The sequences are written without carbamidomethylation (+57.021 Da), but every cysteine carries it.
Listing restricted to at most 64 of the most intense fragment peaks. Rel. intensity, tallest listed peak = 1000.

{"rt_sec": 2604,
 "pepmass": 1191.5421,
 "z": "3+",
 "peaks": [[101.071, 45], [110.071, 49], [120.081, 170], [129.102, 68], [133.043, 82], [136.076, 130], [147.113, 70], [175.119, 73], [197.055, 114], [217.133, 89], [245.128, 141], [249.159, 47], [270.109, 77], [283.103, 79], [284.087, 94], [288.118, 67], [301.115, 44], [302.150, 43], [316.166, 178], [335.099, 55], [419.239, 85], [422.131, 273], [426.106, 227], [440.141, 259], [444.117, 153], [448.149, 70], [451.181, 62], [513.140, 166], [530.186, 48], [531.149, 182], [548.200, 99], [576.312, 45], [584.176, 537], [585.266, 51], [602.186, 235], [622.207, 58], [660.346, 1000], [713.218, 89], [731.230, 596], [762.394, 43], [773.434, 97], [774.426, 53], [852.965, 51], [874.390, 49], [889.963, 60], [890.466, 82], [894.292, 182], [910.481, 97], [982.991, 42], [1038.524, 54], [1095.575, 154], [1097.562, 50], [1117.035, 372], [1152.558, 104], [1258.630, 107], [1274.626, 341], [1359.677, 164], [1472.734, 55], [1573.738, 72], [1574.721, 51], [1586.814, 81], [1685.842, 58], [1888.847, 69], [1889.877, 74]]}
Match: [+42.0106]-DGSCSAEYIPFAPGDYDVNITYGGAHIPGSPFR (0.90)
Calculated mass: 3571.5990 Da
Precursor mass error: +1.5 ppm
Matched intensity: 65%
Observed mass: 3571.604 Da
Order not fixed by the main ion series: D1-I9, P10-F11, P13-D17, N19-I20, G23-A25, P28-S30, P31-F32
Ion assignments:
m/z 110.071: H immonium
m/z 120.081: F immonium
m/z 133.043: C(cam) immonium
m/z 136.076: Y immonium
m/z 175.119: y1
m/z 197.055: b2-H2O
m/z 245.128: y4-NH3^2
m/z 270.109: internal-PGD
m/z 284.087: b3-H2O
m/z 288.118: internal-SAE
m/z 316.166: internal-PFA
m/z 335.099: internal-SCS
m/z 419.239: y3
m/z 444.117: b4-H2O
m/z 448.149: internal-CSAE
m/z 451.181: internal-SAEY
m/z 531.149: b5-H2O
m/z 548.200: internal-PGDYD
m/z 585.266: internal-PFAPGD
m/z 602.186: b6-H2O
m/z 660.346: y6
m/z 731.230: b7-H2O
m/z 773.434: y7
m/z 894.292: b8-H2O
m/z 910.481: y8
m/z 1095.575: y11
m/z 1117.035: y21^2
m/z 1152.558: y22^2
m/z 1258.630: y12
m/z 1274.626: y24^2
m/z 1359.677: y13
m/z 1586.814: y15
m/z 1685.842: y16

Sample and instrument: This one is from Homo sapiens. Recorded for this sample: run type: fraction series; strain: MHCC97H; material: cells; health: hepatocellular carcinoma; method: Q Exactive, data-dependent LC-MS/MS. Fragmentation = HCD.